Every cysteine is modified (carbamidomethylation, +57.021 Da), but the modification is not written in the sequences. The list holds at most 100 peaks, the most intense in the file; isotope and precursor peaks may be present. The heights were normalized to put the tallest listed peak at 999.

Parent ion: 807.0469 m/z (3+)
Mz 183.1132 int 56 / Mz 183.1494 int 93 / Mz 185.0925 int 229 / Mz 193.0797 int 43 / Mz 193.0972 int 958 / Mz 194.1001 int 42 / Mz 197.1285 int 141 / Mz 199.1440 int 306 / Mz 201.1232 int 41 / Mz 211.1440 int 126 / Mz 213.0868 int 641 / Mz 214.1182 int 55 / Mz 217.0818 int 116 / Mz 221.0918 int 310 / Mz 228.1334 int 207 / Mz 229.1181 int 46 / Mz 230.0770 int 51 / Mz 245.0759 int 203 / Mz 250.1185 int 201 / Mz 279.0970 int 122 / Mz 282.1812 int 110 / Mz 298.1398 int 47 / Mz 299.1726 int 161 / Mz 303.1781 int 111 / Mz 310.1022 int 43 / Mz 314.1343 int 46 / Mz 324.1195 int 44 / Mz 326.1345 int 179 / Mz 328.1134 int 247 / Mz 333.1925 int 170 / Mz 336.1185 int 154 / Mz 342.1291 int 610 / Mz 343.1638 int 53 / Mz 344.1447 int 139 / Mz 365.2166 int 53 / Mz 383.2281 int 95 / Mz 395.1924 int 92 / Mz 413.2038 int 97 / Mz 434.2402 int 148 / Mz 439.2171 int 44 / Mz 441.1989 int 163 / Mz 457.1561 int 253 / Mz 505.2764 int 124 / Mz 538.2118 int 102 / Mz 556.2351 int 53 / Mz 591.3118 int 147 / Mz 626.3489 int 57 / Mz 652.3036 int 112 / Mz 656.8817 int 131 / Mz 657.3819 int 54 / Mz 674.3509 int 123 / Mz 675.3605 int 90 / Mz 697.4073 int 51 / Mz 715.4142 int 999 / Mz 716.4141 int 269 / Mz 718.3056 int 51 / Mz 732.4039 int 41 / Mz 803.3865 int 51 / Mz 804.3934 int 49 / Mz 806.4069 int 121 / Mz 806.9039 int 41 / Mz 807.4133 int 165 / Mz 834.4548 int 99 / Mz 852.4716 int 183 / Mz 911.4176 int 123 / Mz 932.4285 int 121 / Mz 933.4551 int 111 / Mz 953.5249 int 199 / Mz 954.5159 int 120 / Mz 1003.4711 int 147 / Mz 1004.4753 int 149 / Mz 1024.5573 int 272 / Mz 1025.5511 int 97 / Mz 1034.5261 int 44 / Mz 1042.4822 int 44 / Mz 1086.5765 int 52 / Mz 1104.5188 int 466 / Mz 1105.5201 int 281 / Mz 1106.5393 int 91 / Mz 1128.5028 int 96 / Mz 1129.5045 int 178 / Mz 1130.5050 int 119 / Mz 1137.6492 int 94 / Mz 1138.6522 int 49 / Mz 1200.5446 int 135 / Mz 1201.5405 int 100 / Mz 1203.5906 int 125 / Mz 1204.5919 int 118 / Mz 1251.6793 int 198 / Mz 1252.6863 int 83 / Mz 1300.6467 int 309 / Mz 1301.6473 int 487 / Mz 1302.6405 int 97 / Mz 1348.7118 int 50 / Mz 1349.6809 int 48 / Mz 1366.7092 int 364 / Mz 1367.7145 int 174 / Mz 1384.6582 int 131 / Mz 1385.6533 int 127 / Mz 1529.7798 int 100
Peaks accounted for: y2 (333.19); y3 (434.24); y4 (505.28); y6 (715.41); y7 (852.47); y8 (953.52); y9 (1024.56); y10 (1137.65); y12 (1251.68); y12(2+) (626.35); y13 (1366.71); y14 (1529.78); b2 (221.09); b3 (336.12); y6-H2O (697.41); y7-H2O (834.45); y13-H2O (1348.71); y13-NH3 (1349.68); b21-NH3(2+) (1128.50); a2 (193.10); int(GGL) (228.13); int(N(deam)GG) (230.08); int(PLA) (282.18); int(GGLA) (299.17); int(PDE-H2O) (324.12); int(DEV-H2O) (326.13); int(DPD) (328.11); int(PDE) (342.13); int(EVN) (343.16); int(DEV) (344.14); int(PLAT) (383.23); int(PDEV) (441.20); int(DPDE) (457.16); int(PDEVNY) (718.31); a2 M+1 (194.10); y6 M+1 (716.41); y10 M+1 (1138.65); y12 M+1 (1252.69); y13 M+1 (1367.71)
First choice: GYDPDEVNYN(deam)GGLATHPLATWK (confidence 99%)
Chemical formula: C109H155N27O36
Precursor error: +2.5 ppm
Explained intensity: 49%
Cleavages seen: 13 of 21
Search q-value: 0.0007
Protein: Uncharacterized protein (LMXM_06_0270, E9AKQ5)
Protein's organism: Leishmania mexicana
Order not shown by the fragments: G1-Y2, P4-N8, P17-L18, W21-K22

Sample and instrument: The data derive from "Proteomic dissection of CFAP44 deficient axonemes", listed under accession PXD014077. Taxon: Leishmania mexicana MHOM/GT/2001/U1103. Recorded for this sample: strain: MHOM/GT/2001/U1103 Cas9 T7; material: flagellar skeletons (axonemes) of promastigotes; genotype: parental (Cas9 T7); extract: detergent- and salt-insoluble flagellar skeleton fraction. Protein digestion was performed with trypsin. Precursors were fragmented using HCD; instrument: Q Exactive.